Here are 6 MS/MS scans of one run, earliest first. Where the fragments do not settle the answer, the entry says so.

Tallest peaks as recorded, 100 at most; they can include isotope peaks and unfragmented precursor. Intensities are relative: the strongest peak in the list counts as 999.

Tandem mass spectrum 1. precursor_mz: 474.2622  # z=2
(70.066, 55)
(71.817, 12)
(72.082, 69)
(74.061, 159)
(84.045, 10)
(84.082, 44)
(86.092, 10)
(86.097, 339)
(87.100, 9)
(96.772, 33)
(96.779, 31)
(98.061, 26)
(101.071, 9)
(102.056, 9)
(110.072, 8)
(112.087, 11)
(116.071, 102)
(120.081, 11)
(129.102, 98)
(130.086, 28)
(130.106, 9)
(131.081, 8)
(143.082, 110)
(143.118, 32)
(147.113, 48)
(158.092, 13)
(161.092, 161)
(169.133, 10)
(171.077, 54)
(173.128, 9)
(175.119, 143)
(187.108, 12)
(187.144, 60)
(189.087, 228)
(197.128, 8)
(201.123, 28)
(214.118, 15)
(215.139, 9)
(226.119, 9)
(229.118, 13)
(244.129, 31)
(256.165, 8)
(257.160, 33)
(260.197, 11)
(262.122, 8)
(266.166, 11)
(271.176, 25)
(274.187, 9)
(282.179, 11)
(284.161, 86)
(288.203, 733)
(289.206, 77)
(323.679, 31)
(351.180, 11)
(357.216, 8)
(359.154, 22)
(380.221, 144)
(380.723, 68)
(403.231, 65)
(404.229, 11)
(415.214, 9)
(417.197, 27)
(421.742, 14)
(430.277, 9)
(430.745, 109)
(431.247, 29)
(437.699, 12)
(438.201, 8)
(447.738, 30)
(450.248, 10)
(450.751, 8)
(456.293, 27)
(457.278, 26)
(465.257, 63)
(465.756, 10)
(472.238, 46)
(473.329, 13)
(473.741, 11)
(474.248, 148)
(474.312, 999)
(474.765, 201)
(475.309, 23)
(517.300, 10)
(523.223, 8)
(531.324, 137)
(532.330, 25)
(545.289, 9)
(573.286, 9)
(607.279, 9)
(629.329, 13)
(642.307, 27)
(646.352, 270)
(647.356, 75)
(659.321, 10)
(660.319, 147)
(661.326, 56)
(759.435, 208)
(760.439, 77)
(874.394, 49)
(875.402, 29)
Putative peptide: STLDKDLR
Match confidence: high, 99%
Share of listed intensity explained: 62% | Order taken from the database: none
Annotated peaks: 175.119 = y1, 288.203 = y2, 403.231 = y3, 531.324 = y4, 266.166 = y4^2, 646.352 = y5, 323.679 = y5^2, 759.435 = y6, 380.221 = y6^2, 430.745 = y7^2, 189.087 = b2, 417.197 = b4, 545.289 = b5, 660.319 = b6, 158.092 = y1-NH3, 271.176 = y2-NH3, 257.160 = y4-H2O^2, 629.329 = y5-NH3, 421.742 = y7-H2O^2, 171.077 = b2-H2O, 284.161 = b3-H2O, 642.307 = b6-H2O, 161.092 = a2, 517.300 = a5, 465.257 = parent-H2O^2, 187.144 = int TL-CO, 197.128 = int TL-H2O, 201.123 = int LD-CO, 215.139 = int TL, 229.118 = int LD, 244.129 = int DK, 357.216 = int LDK, 359.154 = int DKD, 472.238 = int LDKD, 74.061 = Imm-T, 84.082 = Imm-K-NH3, 86.097 = Imm-L/I, 112.087 = Imm-R-NH3, 87.100 = Imm-L/I 13C, 289.206 = y2 13C, 380.723 = y6^2 13C, 404.229 = y3 13C, 431.247 = y7^2 13C, 465.756 = parent-H2O^2 13C, 532.330 = y4 13C, 647.356 = y5 13C, 661.326 = b6 13C, 760.439 = y6 13C

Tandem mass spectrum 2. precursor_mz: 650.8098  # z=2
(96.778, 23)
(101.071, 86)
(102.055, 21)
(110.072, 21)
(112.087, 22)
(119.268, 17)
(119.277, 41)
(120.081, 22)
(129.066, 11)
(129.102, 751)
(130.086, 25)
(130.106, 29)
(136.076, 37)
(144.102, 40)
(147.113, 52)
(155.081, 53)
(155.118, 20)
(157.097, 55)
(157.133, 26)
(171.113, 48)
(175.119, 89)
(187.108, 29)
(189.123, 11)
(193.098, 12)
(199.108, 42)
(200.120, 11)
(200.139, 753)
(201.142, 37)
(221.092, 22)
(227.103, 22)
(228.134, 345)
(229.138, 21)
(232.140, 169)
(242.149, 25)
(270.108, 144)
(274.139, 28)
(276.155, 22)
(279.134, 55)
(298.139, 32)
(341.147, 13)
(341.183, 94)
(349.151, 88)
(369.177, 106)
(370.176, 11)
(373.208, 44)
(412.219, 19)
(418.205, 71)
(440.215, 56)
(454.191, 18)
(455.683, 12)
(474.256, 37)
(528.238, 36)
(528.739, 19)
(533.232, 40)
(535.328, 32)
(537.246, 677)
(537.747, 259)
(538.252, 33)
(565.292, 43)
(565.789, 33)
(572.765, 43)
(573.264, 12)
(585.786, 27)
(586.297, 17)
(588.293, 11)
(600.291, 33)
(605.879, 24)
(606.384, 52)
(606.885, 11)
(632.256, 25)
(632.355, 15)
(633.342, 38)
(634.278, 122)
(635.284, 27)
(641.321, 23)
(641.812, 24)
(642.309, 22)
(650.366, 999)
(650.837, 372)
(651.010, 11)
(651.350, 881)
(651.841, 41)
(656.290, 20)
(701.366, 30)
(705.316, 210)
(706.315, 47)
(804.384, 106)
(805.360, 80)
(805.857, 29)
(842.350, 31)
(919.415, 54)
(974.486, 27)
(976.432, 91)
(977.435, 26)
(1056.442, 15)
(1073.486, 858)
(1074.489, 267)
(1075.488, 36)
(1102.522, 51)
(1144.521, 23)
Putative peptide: (+57.02)-VAPGDVATDADGR
Match confidence: fairly high, 85%
Share of listed intensity explained: 59% | Order taken from the database: A10-D11
Annotated peaks: 175.119 = y1, 232.140 = y2, 418.205 = y4, 533.232 = y5, 634.278 = y6, 705.316 = y7, 804.384 = y8, 919.415 = y9, 976.432 = y10, 1073.486 = y11, 537.246 = y11^2, 1144.521 = y12, 572.765 = y12^2, 157.097 = b1, 228.134 = b2, 528.238 = y11-H2O^2, 129.102 = a1, 200.139 = a2, 155.081 = int PG, 171.113 = int VA, 270.108 = int PGD, 341.147 = int APGD, 369.177 = int PGDV, 440.215 = int PGDVA, 112.087 = Imm-R-NH3, 130.106 = a1 13C, 201.142 = a2 13C, 229.138 = b2 13C, 370.176 = int PGDV 13C, 528.739 = y11-H2O^2 13C, 537.747 = y11^2 13C, 538.252 = y11^2 13C2, 573.264 = y12^2 13C, 635.284 = y6 13C, 706.315 = y7 13C, 977.435 = y10 13C, 1074.489 = y11 13C, 1075.488 = y11 13C2

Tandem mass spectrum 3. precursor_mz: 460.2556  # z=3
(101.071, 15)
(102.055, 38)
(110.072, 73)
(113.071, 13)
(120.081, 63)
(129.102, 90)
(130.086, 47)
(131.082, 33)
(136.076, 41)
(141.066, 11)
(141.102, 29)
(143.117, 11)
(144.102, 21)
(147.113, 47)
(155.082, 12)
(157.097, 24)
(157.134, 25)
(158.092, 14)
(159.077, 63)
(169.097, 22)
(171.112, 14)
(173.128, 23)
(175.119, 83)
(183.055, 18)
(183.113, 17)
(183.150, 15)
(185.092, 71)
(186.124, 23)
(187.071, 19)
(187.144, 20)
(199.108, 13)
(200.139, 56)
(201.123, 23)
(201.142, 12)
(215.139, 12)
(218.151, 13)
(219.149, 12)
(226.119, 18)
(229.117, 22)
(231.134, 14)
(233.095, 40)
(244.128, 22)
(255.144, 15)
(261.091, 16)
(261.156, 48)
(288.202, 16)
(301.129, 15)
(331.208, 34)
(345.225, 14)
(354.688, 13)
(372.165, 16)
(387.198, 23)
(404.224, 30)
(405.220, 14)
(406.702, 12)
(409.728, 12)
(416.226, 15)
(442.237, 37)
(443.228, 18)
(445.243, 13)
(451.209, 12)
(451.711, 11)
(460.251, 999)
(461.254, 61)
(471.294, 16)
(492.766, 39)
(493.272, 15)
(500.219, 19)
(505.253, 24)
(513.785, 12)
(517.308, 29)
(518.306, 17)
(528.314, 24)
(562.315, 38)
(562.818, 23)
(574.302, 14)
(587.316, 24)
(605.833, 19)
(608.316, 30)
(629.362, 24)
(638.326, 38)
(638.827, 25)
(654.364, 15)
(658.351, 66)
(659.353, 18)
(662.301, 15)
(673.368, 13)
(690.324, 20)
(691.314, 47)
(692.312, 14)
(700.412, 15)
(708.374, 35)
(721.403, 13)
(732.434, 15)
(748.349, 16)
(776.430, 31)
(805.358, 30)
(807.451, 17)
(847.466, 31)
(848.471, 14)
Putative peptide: APSPTGTLHIGTAR
Match confidence: fairly high, 90%
Share of listed intensity explained: 40% | Order taken from the database: A1-P2, T5-L8, G11-A13
Annotated peaks: 175.119 = y1, 404.224 = y4, 517.308 = y5, 654.364 = y6, 513.785 = y10^2, 562.315 = y11^2, 605.833 = y12^2, 169.097 = b2, 158.092 = y1-NH3, 387.198 = y4-NH3, 141.102 = a2, 460.251 = parent^3, 110.072 = Imm-H, 518.306 = y5 13C, 562.818 = y11^2 13C

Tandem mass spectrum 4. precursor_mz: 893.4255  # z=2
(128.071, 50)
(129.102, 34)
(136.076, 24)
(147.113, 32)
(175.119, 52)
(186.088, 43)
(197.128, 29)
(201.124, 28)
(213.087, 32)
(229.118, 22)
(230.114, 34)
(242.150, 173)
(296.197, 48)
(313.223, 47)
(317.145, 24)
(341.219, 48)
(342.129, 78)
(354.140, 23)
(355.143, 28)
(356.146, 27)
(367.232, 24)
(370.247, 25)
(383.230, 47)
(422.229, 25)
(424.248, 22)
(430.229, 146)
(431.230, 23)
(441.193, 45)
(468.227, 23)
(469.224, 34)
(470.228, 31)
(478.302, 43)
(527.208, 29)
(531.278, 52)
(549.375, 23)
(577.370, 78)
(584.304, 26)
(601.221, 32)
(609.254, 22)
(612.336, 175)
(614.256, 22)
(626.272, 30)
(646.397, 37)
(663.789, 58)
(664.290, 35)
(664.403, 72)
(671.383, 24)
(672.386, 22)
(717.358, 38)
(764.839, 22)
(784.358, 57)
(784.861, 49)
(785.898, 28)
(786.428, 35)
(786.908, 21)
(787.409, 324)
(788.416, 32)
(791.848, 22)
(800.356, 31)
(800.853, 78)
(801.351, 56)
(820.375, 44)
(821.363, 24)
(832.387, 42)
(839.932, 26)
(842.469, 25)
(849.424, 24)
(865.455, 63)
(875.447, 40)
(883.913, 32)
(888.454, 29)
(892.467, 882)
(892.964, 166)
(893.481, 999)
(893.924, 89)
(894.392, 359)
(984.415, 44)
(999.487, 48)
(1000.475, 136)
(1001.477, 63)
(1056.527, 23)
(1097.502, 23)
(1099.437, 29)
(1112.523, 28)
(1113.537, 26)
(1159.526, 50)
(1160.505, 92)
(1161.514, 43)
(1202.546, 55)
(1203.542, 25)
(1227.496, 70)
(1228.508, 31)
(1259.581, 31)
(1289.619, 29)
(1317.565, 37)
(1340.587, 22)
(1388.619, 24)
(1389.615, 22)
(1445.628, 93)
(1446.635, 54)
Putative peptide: AGIVGADGPTHQGQYDIS
Match confidence: fairly high, 90%
Share of listed intensity explained: 13% | Order taken from the database: A1-I3, G8-Q14, Y15-D16, I17-S18
Annotated peaks: 1202.546 = y11, 1317.565 = y12, 1388.619 = y13, 1445.628 = y14, 242.150 = b3, 341.219 = b4, 584.304 = b7, 1289.619 = b14, 784.358 = b16^2, 201.124 = y2-H2O, 820.375 = y16-H2O^2, 832.387 = b17-NH3^2, 313.223 = a4, 136.076 = Imm-Y, 784.861 = b16^2 13C, 1203.542 = y11 13C, 1389.615 = y13 13C, 1446.635 = y14 13C

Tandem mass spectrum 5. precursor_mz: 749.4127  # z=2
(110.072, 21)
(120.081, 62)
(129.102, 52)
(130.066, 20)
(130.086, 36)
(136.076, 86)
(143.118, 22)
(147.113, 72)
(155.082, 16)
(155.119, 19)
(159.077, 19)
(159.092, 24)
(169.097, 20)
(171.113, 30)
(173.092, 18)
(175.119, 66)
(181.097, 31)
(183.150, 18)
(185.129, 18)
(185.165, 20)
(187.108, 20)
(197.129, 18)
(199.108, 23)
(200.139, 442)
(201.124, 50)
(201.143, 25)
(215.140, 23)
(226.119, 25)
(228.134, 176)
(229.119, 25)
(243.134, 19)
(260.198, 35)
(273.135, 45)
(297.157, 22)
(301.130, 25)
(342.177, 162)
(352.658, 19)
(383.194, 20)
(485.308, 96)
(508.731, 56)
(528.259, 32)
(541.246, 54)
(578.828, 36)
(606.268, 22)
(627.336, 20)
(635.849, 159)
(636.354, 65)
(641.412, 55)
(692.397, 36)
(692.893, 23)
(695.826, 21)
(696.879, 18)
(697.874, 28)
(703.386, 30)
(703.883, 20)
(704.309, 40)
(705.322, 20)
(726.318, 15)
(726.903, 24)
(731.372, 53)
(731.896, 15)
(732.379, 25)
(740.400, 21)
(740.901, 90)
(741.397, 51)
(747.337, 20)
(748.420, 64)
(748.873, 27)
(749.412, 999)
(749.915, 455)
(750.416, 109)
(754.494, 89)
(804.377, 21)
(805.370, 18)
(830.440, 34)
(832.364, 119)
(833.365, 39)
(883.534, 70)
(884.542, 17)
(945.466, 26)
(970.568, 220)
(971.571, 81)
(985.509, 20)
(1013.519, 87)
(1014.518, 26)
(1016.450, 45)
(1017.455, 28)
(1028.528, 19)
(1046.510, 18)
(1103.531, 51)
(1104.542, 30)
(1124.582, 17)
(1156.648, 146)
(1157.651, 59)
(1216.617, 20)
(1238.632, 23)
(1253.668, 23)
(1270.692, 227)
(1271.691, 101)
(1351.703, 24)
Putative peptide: (+57.02)-GLNWSELRPQLK
Match confidence: fairly high, 85%
Share of listed intensity explained: 73% | Order taken from the database: P9-Q10
Annotated peaks: 147.113 = y1, 260.198 = y2, 485.308 = y4, 641.412 = y5, 754.494 = y6, 883.534 = y7, 970.568 = y8, 1156.648 = y9, 578.828 = y9^2, 1270.692 = y10, 635.849 = y10^2, 692.397 = y11^2, 228.134 = b2, 342.177 = b3, 528.259 = b4, 1013.519 = b8, 1238.632 = b10, 1351.703 = b11, 129.102 = y1-H2O, 130.086 = y1-NH3, 1253.668 = y10-NH3, 627.336 = y10-NH3^2, 726.318 = b6-H2O, 200.139 = a2, 985.509 = a8, 740.400 = parent-H2O^2, 740.901 = parent-NH3^2, 749.412 = parent^2, 215.140 = int EL-CO, 226.119 = int PQ, 243.134 = int EL, 273.135 = int NW-CO, 301.130 = int NW, 159.092 = Imm-W, 201.143 = a2 13C, 636.354 = y10^2 13C, 692.893 = y11^2 13C, 741.397 = parent-NH3^2 13C, 749.915 = parent^2 13C, 750.416 = parent^2 13C2, 884.542 = y7 13C, 971.571 = y8 13C, 1014.518 = b8 13C, 1157.651 = y9 13C, 1271.691 = y10 13C

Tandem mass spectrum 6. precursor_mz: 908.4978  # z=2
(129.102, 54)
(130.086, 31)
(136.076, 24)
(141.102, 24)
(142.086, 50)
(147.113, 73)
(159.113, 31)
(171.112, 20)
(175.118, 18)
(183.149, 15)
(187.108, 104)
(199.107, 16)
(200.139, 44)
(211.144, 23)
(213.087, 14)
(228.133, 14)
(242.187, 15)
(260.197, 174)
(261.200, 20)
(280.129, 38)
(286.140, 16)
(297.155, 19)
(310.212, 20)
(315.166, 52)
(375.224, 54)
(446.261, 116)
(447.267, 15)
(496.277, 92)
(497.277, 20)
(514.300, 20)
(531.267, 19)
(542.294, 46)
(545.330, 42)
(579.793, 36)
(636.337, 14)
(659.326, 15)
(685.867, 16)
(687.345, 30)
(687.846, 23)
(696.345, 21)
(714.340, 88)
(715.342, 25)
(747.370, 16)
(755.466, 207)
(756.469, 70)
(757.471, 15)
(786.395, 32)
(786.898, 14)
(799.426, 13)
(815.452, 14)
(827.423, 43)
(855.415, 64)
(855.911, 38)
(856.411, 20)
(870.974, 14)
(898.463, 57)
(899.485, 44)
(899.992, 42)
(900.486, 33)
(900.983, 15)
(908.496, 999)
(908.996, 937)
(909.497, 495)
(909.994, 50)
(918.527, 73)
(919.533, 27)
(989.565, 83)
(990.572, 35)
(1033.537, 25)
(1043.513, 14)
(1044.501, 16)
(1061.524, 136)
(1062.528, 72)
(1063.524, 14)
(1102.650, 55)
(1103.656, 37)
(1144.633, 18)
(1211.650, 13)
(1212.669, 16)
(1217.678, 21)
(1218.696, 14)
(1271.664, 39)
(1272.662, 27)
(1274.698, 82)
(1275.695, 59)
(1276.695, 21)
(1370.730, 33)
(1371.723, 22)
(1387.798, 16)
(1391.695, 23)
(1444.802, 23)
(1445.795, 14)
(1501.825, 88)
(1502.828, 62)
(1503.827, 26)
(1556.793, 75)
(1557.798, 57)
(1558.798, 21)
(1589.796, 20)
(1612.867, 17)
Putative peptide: KE(+57.02)GGLGDLAYPLVADLK
Match confidence: low, 45%
Runners-up: K(+57.02)EGGLGDLAYPLVADLK, very low, 20%; (+57.02)-KEGGLGDLAYPLVADLK, very low, 10%
Annotated peaks (first sequence): 147.113 = y1, 260.197 = y2, 375.224 = y3, 446.261 = y4, 545.330 = y5, 755.466 = y7, 918.527 = y8, 989.565 = y9, 1102.650 = y10, 1217.678 = y11, 1274.698 = y12, 1444.802 = y14, 1501.825 = y15, 315.166 = b2, 542.294 = b5, 714.340 = b7, 827.423 = b8, 898.463 = b9, 1061.524 = b10, 531.267 = b10^2, 579.793 = b11^2, 1271.664 = b12, 636.337 = b12^2, 1370.730 = b13, 685.867 = b13^2, 1556.793 = b15, 129.102 = y1-H2O, 130.086 = y1-NH3, 242.187 = y2-H2O, 297.155 = b2-H2O, 1043.513 = b10-H2O, 1044.501 = b10-NH3, 514.300 = a5, 799.426 = a8, 1033.537 = a10, 899.485 = parent-H2O^2, 908.496 = parent^2, 171.112 = int GL, 183.149 = int PL-CO, 211.144 = int PL, 228.133 = int GGL, 286.140 = int LGD, 310.212 = int PLV, 496.277 = int PLVAD, 136.076 = Imm-Y, 261.200 = y2 13C, 447.267 = y4 13C, 497.277 = int PLVAD 13C, 715.342 = b7 13C, 756.469 = y7 13C, 757.471 = y7 13C2, 899.992 = parent-H2O^2 13C, 900.486 = parent-H2O^2 13C2, 900.983 = parent-H2O^2 13C3, 908.996 = parent^2 13C, 909.497 = parent^2 13C2, 909.994 = parent^2 13C3, 919.533 = y8 13C, 990.572 = y9 13C, 1062.528 = b10 13C, 1063.524 = b10 13C2, 1103.656 = y10 13C, 1218.696 = y11 13C, 1272.662 = b12 13C, 1275.695 = y12 13C, 1276.695 = y12 13C2, 1371.723 = b13 13C, 1445.795 = y14 13C, 1502.828 = y15 13C, 1503.827 = y15 13C2, 1557.798 = b15 13C, 1558.798 = b15 13C2

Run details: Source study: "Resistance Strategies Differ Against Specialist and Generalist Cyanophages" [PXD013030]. The digesting enzyme was trypsin. Run on Q Exactive, fragmented with HCD.